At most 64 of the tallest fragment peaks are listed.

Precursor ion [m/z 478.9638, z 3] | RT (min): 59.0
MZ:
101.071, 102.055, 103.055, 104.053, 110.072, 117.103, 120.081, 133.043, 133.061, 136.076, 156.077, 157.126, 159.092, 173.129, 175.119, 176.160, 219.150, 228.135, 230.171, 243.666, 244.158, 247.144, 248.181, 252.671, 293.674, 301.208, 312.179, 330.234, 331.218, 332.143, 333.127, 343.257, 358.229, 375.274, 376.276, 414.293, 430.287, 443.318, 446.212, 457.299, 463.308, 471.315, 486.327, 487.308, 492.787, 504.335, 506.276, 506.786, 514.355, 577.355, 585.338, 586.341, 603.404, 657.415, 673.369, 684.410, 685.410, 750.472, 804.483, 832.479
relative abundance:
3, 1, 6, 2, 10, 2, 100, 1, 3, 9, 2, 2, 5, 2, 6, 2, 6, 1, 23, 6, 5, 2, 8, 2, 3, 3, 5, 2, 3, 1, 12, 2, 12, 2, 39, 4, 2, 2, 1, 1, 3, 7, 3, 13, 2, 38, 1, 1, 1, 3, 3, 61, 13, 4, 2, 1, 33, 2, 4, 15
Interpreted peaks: 101.07 Q immonium, 120.08 F immonium, 219.15 internal-VF-CO, 228.14 internal-VQ, 230.17 tag ion, 244.16 y2-NH3^2, 247.14 internal-VF, 252.67 y2^2, 330.23 a1, 358.23 b1, 376.28 y1, 443.32 a2, 471.32 b2, 486.33 y2-H2O, 487.31 y2-NH3, 504.34 y2, 586.34 b3, 603.40 y3, 657.42 a4, 685.41 b4, 750.47 y4, 804.48 a5, 832.48 b5
Best hit: (tmt)-QIDVFVQK(tmt)
Reliability: very strong, 99%
Mods: a TMT 6/10/11-plex tag on the N-terminus and a TMT 6/10/11-plex tag on K8
Precursor error: +3.3 ppm
Explained intensity: 76%
Bonds covered: 7 of 7
Protein: Betaine-homocysteine methyltransferase (bhmt, A0A669C7C7)
Protein positions: 139-146
Stretches of unproven order: none

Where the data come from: Sample species: Oreochromis niloticus niloticus. Recorded for this sample: fraction: 5. The protease used was trypsin. Acquired on Q Exactive with HCD.